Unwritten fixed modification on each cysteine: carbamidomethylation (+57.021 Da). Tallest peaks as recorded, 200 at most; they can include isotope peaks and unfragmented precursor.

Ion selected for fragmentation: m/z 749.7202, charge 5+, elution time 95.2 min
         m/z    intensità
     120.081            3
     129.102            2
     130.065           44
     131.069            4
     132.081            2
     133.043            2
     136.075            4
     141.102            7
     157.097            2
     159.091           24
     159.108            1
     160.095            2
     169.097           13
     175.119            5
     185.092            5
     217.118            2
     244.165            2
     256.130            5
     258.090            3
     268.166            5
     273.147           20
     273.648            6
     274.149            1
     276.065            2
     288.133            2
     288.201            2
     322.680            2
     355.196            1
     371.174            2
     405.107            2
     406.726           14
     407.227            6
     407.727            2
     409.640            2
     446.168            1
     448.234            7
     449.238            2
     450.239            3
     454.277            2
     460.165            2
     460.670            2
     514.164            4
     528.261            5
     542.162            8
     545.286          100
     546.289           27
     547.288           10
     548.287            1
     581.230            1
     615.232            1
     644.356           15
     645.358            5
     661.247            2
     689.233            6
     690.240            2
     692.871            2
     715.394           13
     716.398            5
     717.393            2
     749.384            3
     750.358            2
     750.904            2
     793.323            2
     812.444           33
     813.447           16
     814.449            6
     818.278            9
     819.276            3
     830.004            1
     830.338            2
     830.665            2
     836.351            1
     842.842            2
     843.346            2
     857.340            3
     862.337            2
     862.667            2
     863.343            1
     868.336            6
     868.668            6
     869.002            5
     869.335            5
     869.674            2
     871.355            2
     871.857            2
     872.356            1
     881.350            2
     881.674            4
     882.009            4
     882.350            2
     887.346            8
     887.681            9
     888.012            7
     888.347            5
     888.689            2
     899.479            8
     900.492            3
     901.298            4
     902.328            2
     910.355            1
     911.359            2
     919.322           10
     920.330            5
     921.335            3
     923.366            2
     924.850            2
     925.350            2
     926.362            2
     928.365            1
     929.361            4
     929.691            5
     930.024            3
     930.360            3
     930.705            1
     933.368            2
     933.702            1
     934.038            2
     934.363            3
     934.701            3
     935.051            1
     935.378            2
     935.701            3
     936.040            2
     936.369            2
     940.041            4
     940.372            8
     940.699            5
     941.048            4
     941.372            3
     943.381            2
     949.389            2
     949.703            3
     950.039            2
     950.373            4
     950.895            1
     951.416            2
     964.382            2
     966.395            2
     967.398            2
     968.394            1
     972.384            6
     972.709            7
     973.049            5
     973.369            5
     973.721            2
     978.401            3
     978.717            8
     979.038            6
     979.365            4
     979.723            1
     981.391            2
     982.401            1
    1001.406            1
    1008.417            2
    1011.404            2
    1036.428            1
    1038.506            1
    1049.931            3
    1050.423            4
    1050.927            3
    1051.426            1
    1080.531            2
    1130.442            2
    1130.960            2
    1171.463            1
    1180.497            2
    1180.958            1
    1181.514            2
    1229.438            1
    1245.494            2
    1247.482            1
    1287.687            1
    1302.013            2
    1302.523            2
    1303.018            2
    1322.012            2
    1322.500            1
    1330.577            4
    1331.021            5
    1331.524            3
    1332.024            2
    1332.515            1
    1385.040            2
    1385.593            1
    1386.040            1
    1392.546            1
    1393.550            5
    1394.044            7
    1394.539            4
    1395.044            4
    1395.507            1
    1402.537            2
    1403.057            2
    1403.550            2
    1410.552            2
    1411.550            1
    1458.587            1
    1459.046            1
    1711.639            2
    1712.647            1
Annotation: 175.119 = y1, 288.201 = y2, 448.234 = y3, 545.286 = y4, 273.147 = y4++, 644.356 = y5, 322.680 = y5++, 715.394 = y6, 812.444 = y7, 406.726 = y7++, 899.479 = y8, 450.239 = y8++, 276.065 = b2, 405.107 = b3, 542.162 = b4, 689.233 = b5, 818.278 = b6, 409.640 = b6++, 919.322 = b7, 460.165 = b7++, 1247.482 = b11, 1711.639 = b14, 924.850 = b15++, 981.391 = b16++, 1049.931 = b17++, 830.004 = b20+++, 1302.013 = b21++, 868.336 = b21+++, 887.346 = b22+++, 528.261 = y4-NH3, 1229.438 = b11-H2O, 615.232 = b11-H2O++, 972.384 = b16-H2O++, 1171.463 = b19-H2O++, 1322.012 = b22-NH3++, 133.043 = a1, 141.102 = int PA-CO, 157.097 = int PS-CO, 169.097 = int PA, 185.092 = int PS, 256.130 = int SPA, 258.090 = int PC, 268.166 = int PAV, 355.196 = int SPAV, 371.174 = int WSP, 446.168 = int DGWS, 120.081 = imm F, 136.075 = imm Y, 159.091 = imm W, 160.095 = imm W iso1, 273.648 = y4++ iso1, 274.149 = y4++ iso2, 407.227 = y7++ iso1, 407.727 = y7++ iso2, 449.238 = y3 iso1, 460.670 = b7++ iso1, 546.289 = y4 iso1, 547.288 = y4 iso2, 548.287 = y4 iso3, 645.358 = y5 iso1, 690.240 = b5 iso1, 716.398 = y6 iso1, 813.447 = y7 iso1, 814.449 = y7 iso2, 819.276 = b6 iso1, 830.338 = b20+++ iso1, 868.668 = b21+++ iso1, 869.002 = b21+++ iso2, 869.335 = b21+++ iso3, 887.681 = b22+++ iso1, 888.012 = b22+++ iso2, 888.347 = b22+++ iso3, 920.330 = b7 iso1, 921.335 = b7 iso2, 925.350 = b15++ iso1, 1050.423 = b17++ iso1, 1050.927 = b17++ iso2, 1051.426 = b17++ iso3, 1302.523 = b21++ iso1, 1303.018 = b21++ iso2, 1712.647 = b14 iso1
Leading candidate: CDEHFETPSGSYWDHIHCTQDGWSPAVPCLR
Estimated probability: 99%
Mods: only the fixed ones
Formula: C162H226N46O52S3
From protein: Complement factor H (CFH, P08603)
Location: 357-387
Species: Homo sapiens
Termini: one end was not made by the enzyme
Order not fixed by the main ion series: C1-D2, P8-S11, Y12-D14, C18-Q20

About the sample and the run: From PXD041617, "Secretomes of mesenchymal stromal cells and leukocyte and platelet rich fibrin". The material is from Homo sapiens. Conditions of this sample: material: L-PRF conditioned medium; extract: conditioned medium, 3 kDa ultrafiltration. Peptides were produced with trypsin as the protease. Data were collected with HCD fragmentation on LTQ Orbitrap Elite.